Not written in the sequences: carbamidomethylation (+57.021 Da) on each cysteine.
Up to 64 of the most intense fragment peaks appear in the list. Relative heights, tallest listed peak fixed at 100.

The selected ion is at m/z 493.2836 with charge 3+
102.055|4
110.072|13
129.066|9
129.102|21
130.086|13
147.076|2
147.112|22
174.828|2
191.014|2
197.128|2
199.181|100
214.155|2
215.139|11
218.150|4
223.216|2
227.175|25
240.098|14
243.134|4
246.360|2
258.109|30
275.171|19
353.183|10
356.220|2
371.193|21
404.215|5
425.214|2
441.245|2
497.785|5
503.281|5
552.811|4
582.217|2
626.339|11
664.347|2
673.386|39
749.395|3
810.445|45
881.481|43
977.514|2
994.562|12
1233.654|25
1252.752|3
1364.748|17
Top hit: LLEQIAHGLVEGAK
Confidence in the match: 0.99
Mods: none
Formula: C66H112N18O20
Theoretical neutral mass: 1476.8300 Da
Intensity explained: 95%
Backbone bonds with an ion: 12 of 13
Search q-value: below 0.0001
From protein: Phosphoribosylformylglycinamidine cyclo-ligase (purM, A0A060HQ82)
Residues: 120-133
Organism: Nitrososphaera viennensis
Order not shown by the fragments: G8-L9
Annotated peaks: 102.055: imm. E; 110.072: imm. H; 129.066: int. GA; 129.102: y1-H2O; 130.086: y1-NH3; 147.112: y1; 199.181: a2; 215.139: int. LE-CO; 218.150: y2; 227.175: b2; 240.098: int. EQ-H2O; 243.134: int. LE; 258.109: int. EQ; 275.171: y3; 353.183: int. LEQ-H2O; 356.220: b3; 371.193: int. LEQ; 404.215: y4; 441.245: y9^2+; 497.785: y10^2+; 503.281: y5; 552.811: y11-H2O^2+; 626.339: y12^2+; 673.386: y7; 810.445: y8; 881.481: y9; 994.562: y10; 1233.654: y12-H2O; 1364.748: y13

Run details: Species sampled: Nitrososphaera viennensis EN76. Digestion: trypsin. Data acquired on Q Exactive Plus. Charge deconvolution was applied to those fragments whose charge was readable.